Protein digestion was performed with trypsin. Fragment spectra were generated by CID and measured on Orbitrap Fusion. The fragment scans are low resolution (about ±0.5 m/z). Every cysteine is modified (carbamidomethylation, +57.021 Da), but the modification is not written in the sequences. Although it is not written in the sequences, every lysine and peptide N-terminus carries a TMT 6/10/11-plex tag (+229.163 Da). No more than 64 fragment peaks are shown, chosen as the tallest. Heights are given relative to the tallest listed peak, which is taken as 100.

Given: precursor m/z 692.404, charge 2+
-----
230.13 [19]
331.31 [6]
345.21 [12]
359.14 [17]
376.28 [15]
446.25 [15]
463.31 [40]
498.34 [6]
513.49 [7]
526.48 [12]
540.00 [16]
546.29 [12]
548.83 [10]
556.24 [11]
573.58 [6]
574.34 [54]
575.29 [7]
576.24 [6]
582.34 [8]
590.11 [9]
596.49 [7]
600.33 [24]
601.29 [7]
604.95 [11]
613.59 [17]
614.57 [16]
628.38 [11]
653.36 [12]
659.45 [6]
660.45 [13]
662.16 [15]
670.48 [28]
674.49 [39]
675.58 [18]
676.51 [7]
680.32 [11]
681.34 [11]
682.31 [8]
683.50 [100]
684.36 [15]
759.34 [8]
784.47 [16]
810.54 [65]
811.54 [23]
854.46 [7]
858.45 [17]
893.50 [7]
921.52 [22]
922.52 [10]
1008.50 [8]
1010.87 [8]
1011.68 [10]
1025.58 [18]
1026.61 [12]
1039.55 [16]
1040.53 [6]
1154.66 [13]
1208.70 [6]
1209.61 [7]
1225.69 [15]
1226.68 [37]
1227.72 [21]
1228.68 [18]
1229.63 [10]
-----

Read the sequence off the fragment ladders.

The precursor at m/z 692.404, charge 2+, has a neutral mass of 1382.793 Da.

Start at 19.018 (water plus a proton) and follow the y series from the C-terminus:
y1 376.28: +357.26 = K(+229.16)
y2 463.31: +87.03 = S
y3 600.33: +137.02 = H
y5 810.54: +210.21 = a gap that could be L/I + P
y7 1025.58: +215.04 = a gap that could be N + T, or Q + S
Interval from the last y ion to the full peptide (MH+): 358.22 = E with the terminal +229.16

Reading from the N-terminal end, the b series starts at a proton (1.007):
b1 359.14: +358.13 = E with the terminal +229.16
b2 446.25: +87.11 = S
b3 574.34: +128.09 = Q
b5 784.47: +210.13 = a gap that could be L/I + P
b6 921.52: +137.05 = H
b7 1008.50: +86.98 = S
Taking water and the last b ion from MH+ leaves 357.29 = K(+229.16)

Combined: ESQ{210.13}HSK. These steps give only the mass of each gap.

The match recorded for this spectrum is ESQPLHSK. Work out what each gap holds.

- PL: calculated 210.137, observed 210.13
The peptide's calculated mass is 1382.792 Da.

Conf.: firm
Interpreted peaks: {"683.50": "precursor-H2O++", "810.54": "y5+", "574.34": "b3+", "463.31": "y2+", "600.33": "y3+", "811.54": "y5+ isotope", "921.52": "b6+", "1025.58": "y7+", "359.14": "b1+", "784.47": "b5+", "446.25": "b2+", "376.28": "y1+", "546.29": "a3+", "653.36": "b4-H2O+", "1026.61": "y7+ isotope", "556.24": "b3-H2O+", "922.52": "b6+ isotope", "1008.50": "b7+", "582.34": "y3-H2O+", "893.50": "a6+", "575.29": "b3+ isotope", "513.49": "y7++", "601.29": "y3+ isotope", "331.31": "a1+"}